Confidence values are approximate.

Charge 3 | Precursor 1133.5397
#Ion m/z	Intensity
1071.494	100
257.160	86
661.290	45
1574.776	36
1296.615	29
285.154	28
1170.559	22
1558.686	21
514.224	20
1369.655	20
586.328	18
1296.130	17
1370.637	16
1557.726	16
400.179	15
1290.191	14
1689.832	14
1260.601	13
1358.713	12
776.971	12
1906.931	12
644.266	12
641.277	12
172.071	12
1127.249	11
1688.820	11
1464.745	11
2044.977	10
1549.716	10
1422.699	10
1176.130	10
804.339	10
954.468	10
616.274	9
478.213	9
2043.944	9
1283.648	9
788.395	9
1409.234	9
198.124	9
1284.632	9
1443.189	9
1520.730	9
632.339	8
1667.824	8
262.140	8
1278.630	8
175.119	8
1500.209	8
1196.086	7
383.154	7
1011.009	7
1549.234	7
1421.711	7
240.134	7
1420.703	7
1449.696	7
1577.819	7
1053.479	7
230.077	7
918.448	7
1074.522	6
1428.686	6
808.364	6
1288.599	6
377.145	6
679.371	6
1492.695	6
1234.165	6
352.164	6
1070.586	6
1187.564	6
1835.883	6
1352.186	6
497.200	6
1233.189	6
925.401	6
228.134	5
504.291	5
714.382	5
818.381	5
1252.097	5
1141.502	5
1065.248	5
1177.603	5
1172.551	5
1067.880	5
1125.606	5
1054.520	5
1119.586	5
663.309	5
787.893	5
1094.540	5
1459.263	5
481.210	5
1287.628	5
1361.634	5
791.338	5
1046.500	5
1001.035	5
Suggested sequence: (+57.02)-NIDNFFAENEQLAFNPGHIVPGLYYSEDK - 80% or something else - 20%
Neutral mass: 3397.597 Da
Fragment assignments:
- b1, 172.07
- int DN, 230.08
- a2, 257.16
- y2, 262.14
- b2, 285.15
- int DNF, 377.15
- b3-NH3, 383.15
- b3, 400.18
- y4, 478.21
- b4-NH3, 497.20
- int PGHIV, 504.29
- b4, 514.22
- y5, 641.28
- b5-NH3, 644.27
- b5, 661.29
- y14²⁺, 787.89
- b6-NH3, 791.34
- y6, 804.34
- b6, 808.36
- y16²⁺, 918.45
- y9-H2O, 1053.48
- y9, 1071.49
- y10, 1170.56
- y21-NH3²⁺, 1187.56
- y21²⁺, 1196.09
- y22-NH3²⁺, 1252.10
- y22²⁺, 1260.60
- y11, 1283.65
- y23²⁺, 1296.13
- y24²⁺, 1369.66
- y12, 1420.70
- y12 iso1, 1421.71
- y25²⁺, 1443.19
- y26²⁺, 1500.21
- y27²⁺, 1557.73
- y14, 1574.78
- y15, 1688.82
- y15 iso1, 1689.83
- y16, 1835.88
- y17, 1906.93

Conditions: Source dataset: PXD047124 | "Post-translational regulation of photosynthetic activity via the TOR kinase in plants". The biological material was derived from Nicotiana benthamiana. The sample: material: leaf; treatment: AZD-8055 (TOR inhibitor); dose: 10 µM. Proteins were digested with trypsin. Run on Q Exactive, fragmented with HCD.